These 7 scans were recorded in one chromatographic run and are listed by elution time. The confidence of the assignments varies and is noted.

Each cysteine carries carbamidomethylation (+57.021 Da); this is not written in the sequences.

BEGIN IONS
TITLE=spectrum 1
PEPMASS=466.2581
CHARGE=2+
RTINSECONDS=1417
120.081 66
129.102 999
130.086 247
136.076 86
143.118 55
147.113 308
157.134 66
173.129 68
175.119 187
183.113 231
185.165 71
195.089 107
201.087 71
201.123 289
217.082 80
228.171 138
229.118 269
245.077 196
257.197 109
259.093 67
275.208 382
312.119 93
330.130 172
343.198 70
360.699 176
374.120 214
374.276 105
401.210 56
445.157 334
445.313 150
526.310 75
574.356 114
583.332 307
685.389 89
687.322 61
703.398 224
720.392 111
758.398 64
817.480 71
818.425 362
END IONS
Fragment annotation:
m/z 147.113: y1 +K
m/z 574.356: y5
m/z 703.398: y6 +E
m/z 818.425: y7 +D
m/z 229.118: b2 +LD
m/z 129.102: y1-H2O
m/z 130.086: y1-NH3
m/z 685.389: y6-H2O
m/z 343.198: y6-H2O^2
m/z 201.123: a2
Suggested sequence: LDEKEGLK
Confidence in the match: 90%
Other candidates: n/a
Modified residues: none; Molecular formula: C40H70N10O15; Observed mass: 930.502 Da; Residues whose order the peaks leave open: K4-L7

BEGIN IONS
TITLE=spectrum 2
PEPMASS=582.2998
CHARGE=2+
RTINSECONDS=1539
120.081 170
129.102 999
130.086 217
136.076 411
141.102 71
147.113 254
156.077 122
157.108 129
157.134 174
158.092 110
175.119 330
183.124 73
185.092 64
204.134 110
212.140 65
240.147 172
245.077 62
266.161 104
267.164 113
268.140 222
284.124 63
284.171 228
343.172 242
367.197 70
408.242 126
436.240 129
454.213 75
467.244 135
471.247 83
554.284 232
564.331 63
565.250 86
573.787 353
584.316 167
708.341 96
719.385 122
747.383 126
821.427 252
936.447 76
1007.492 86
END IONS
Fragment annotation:
m/z 147.113: y1 +K
m/z 708.341: y5
m/z 821.427: y6 +L
m/z 1007.492: y8 +DA
m/z 343.172: b3 +RDA
m/z 129.102: y1-H2O
m/z 130.086: y1-NH3
m/z 573.787: parent-NH3^2
Suggested sequence: RDALERM[Oxidation]EK
Confidence in the match: 40%
Other candidates: n/a
Observed mass: 1162.585 Da

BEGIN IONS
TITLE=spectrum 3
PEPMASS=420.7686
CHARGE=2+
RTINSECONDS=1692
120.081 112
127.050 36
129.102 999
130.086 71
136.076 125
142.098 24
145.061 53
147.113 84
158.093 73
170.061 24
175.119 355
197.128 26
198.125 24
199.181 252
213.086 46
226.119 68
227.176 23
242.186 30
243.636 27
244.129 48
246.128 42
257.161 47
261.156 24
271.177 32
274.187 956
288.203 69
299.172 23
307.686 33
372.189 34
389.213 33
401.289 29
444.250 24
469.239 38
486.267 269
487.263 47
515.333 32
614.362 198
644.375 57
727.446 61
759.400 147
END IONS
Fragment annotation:
m/z 175.119: y1 +R
m/z 274.187: y2 +V
m/z 389.213: y3 +D
m/z 486.267: y4 +P
m/z 243.636: y4^2
m/z 614.362: y5 +K
m/z 307.686: y5^2
m/z 727.446: y6 +I
m/z 227.176: b2 +II
m/z 158.093: y1-NH3
m/z 257.161: y2-NH3
m/z 372.189: y3-NH3
m/z 469.239: y4-NH3
m/z 299.172: y5-NH3^2
m/z 199.181: a2
m/z 213.086: int PD
m/z 242.186: int IK
Suggested sequence: IIKPDVR
Confidence in the match: 95%
Other candidates: n/a
Modified residues: none; Molecular formula: C38H69N11O10; Observed mass: 839.523 Da; Residues whose order the peaks leave open: none

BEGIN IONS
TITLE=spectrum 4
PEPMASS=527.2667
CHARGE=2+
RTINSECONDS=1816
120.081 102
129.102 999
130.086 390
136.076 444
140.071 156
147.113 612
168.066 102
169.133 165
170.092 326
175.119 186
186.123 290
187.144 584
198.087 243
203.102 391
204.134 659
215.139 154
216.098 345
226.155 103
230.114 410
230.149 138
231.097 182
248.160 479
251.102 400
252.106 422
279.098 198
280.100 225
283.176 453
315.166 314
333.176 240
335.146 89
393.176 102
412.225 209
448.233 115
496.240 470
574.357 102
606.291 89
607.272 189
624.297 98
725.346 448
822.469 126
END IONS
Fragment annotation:
m/z 147.113: y1 +K
m/z 204.134: y2 +G
m/z 333.176: y3 +E
m/z 496.240: y4 +Y
m/z 624.297: y5 +Q
m/z 725.346: y6 +T
m/z 216.098: b3 +GGT
m/z 129.102: y1-H2O
m/z 130.086: y1-NH3
m/z 186.123: y2-H2O
m/z 315.166: y3-H2O
m/z 606.291: y5-H2O
m/z 607.272: y5-NH3
m/z 198.087: b3-H2O
m/z 187.144: int TL-CO
m/z 215.139: int TL
m/z 230.114: int TQ
m/z 393.176: int TQY
m/z 136.076: immonium Y
Suggested sequence: GGTLTQYEGK
Confidence in the match: 98%
Other candidates: n/a
Modified residues: none; Molecular formula: C45H72N12O17; Observed mass: 1052.519 Da; Residues whose order the peaks leave open: G1-T3

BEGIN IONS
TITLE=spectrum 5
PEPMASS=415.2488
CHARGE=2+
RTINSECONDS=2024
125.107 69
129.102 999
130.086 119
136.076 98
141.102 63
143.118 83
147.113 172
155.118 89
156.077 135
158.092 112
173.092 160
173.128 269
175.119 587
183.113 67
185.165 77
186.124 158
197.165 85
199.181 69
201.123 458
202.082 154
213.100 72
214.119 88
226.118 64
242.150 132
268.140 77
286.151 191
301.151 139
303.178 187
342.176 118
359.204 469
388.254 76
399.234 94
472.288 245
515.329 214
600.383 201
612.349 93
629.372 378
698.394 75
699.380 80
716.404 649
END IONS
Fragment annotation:
m/z 175.119: y1 +R
m/z 303.178: y2 +Q
m/z 515.329: y4 +VL
m/z 629.372: y5 +N
m/z 716.404: y6 +S
m/z 201.123: b2 +LS
m/z 158.092: y1-NH3
m/z 286.151: y2-NH3
m/z 399.234: y3-NH3
m/z 612.349: y5-NH3
m/z 698.394: y6-H2O
m/z 699.380: y6-NH3
m/z 183.113: b2-H2O
m/z 173.128: a2
m/z 186.124: int NV-CO
m/z 202.082: int SN
m/z 214.119: int NV
m/z 242.150: int LQ
m/z 301.151: int SNV
Suggested sequence: LSNVLQR
Confidence in the match: 95%
Other candidates: n/a
Modified residues: none; Molecular formula: C35H64N12O11; Observed mass: 828.483 Da; Residues whose order the peaks leave open: V4-L5

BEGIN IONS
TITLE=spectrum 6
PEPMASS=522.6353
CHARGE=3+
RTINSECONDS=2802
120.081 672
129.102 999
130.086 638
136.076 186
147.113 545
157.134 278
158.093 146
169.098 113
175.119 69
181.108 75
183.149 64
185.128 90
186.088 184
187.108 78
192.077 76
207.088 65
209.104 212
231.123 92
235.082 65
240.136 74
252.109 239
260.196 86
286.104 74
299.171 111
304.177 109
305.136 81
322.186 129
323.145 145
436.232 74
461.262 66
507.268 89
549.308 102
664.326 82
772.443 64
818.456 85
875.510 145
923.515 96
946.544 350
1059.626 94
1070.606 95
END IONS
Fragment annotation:
m/z 175.119: y1 +R
m/z 322.186: y2 +F
m/z 436.232: y3 +N
m/z 549.308: y4 +I
m/z 158.093: y1-NH3
m/z 304.177: y2-H2O
m/z 772.443: b7-NH3
m/z 120.081: immonium F
Suggested sequence: TLRAHLPLDINFR
Confidence in the match: 70%
Other candidates: n/a
Observed mass: 1564.884 Da

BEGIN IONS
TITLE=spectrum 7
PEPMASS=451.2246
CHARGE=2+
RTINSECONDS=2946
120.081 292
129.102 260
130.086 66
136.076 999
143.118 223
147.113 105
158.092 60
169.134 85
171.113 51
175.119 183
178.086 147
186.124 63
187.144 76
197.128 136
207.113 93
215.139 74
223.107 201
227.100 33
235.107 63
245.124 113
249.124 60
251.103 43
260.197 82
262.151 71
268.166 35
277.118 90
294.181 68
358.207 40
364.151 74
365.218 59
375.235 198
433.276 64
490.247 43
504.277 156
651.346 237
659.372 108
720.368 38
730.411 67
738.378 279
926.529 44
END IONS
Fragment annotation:
m/z 175.119: y1 +R
m/z 262.151: y2 +S
m/z 375.235: y3 +I
m/z 504.277: y4 +E
m/z 651.346: y5 +F
m/z 738.378: y6 +S
m/z 251.103: b2 +YS
m/z 158.092: y1-NH3
m/z 245.124: y2-NH3
m/z 358.207: y3-NH3
m/z 720.368: y6-H2O
m/z 223.107: a2
m/z 207.113: int SF-CO
m/z 235.107: int SF
m/z 249.124: int FE-CO
m/z 277.118: int FE
m/z 364.151: int SFE
m/z 120.081: immonium F
m/z 136.076: immonium Y
Suggested sequence: YSFEISR
Confidence in the match: 95%
Other candidates: n/a
Modified residues: none; Molecular formula: C41H60N10O13; Observed mass: 900.435 Da; Residues whose order the peaks leave open: none
Probable co-eluting peptide: ITIPPVAPETGKK/3 at m/z 450.94, with y1 147.113, b2 215.139, y4 433.276, y6 659.372, y7 730.411, y9 926.529

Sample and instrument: The proteins were cleaved with trypsin. Note that the instrument was Q Exactive.